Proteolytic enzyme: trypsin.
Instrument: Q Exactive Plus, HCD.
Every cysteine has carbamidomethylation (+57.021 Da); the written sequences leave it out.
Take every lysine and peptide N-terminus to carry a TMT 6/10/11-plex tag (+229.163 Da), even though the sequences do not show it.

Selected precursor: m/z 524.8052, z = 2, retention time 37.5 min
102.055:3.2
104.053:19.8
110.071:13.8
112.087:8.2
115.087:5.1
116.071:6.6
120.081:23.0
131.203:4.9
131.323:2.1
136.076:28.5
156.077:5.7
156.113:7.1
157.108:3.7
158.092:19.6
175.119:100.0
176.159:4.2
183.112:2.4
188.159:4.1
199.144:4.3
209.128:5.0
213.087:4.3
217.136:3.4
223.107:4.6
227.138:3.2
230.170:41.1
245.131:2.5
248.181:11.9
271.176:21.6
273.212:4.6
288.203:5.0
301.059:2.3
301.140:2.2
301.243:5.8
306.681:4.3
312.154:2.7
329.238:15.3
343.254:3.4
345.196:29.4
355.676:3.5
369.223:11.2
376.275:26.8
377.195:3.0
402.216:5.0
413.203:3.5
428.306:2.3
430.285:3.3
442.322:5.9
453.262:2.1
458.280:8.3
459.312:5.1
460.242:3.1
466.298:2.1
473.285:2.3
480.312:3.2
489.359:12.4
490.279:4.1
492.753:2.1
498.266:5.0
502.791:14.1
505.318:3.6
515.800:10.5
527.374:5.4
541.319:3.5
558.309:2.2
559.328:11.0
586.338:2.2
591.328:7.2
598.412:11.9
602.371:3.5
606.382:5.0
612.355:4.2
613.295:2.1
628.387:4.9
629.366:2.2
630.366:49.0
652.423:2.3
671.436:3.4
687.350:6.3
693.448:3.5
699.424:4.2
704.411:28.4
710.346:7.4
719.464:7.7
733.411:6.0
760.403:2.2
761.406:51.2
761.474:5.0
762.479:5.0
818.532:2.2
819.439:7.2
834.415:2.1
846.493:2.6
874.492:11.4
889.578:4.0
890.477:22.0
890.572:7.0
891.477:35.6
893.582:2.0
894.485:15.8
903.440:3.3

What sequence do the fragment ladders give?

Neutral precursor mass: 1047.596 Da, from m/z 524.8052 at charge 2+.

Series: y; read from: C-terminus; start: water plus a proton (19.018):
y1 175.119: +156.101 = R
y2 288.203: +113.084 = L/I
y4 490.279: +202.076 = possibly A + M, or D + S, or T + T
y5 591.328: +101.049 = T
y6 704.411: +113.083 = L/I
Step from the final y ion to the whole peptide (MH+): 344.19 = D with the terminal +229.16

With a proton (1.007) as the starting point, the b ladder from the N-terminus reads:
b1 345.196: +344.189 = D with the terminal +229.16
b2 458.280: +113.084 = L/I
b3 559.328: +101.048 = T
b4 630.366: +71.038 = A
b5 761.406: +131.040 = M
b6 874.492: +113.086 = L/I
Beyond the last b ion, up to the whole peptide (MH+, less water): 156.10 = R

matched_peptide = DLTAMLR; calculated_mass = 1047.595 Da. These steps cannot tell L from I.

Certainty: 99%
Interpreted peaks: 104.05 immonium M; 112.09 immonium R-NH3; 157.11 y1-H2O+; 158.09 y1-NH3+; 175.12 y1+; 217.14 ML-CO internal; 230.17 cleaved tag; 245.13 ML internal; 271.18 y2-NH3+; 288.20 y2+; 345.20 b1+; 402.22 y3-NH3+; 430.29 a2+; 458.28 b2+; 490.28 y4+; 515.80 precursor-H2O++; 541.32 b3-H2O+; 559.33 b3+; 591.33 y5+; 602.37 a4+; 612.36 b4-H2O+; 630.37 b4+; 704.41 y6+; 733.41 a5+; 761.41 b5+; 846.49 a6+; 874.49 b6+